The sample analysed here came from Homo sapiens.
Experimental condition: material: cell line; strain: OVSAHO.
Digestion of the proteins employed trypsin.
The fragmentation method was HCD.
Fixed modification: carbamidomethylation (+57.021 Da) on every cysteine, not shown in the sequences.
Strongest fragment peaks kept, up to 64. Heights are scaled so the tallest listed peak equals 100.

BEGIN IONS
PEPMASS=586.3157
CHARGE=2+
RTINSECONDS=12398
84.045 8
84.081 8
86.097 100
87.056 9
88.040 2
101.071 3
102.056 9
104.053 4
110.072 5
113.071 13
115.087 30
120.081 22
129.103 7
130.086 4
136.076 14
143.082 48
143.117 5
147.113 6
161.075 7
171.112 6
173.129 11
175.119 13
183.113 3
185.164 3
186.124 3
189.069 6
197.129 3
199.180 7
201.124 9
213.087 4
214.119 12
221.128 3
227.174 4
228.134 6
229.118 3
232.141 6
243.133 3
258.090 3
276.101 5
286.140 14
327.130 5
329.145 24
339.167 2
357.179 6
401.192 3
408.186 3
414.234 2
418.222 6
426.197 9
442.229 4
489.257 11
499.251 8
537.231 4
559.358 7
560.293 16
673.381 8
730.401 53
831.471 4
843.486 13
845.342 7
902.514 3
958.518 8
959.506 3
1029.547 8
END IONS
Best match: (+43.01)-VADIGLAAWGR
Est. probability: 0.99
Modified residues: carbamylation on the N-terminus
Mass error: +2.0 ppm
Share of listed intensity explained: 65%
Taxon: Homo sapiens
Precursor neutral mass: 1170.617 Da
Order not fixed by the main ion series: none
Peak assignments: 86.097 imm L/I | 88.040 imm D | 115.087 a1 | 143.082 b1 | 143.117 IG-CO internal | 171.112 IG internal | 175.119 y1 | 186.124 a2 | 201.124 DI-CO internal | 214.119 b2 | 229.118 DI internal | 232.141 y2 | 286.140 DIG internal | 329.145 b3 | 357.179 ADIG internal | 401.192 y3-NH3 | 414.234 a4 | 418.222 y3 | 442.229 b4 | 489.257 y4 | 499.251 b5 | 560.293 y5 | 673.381 y6 | 730.401 y7 | 843.486 y8 | 958.518 y9 | 1029.547 y10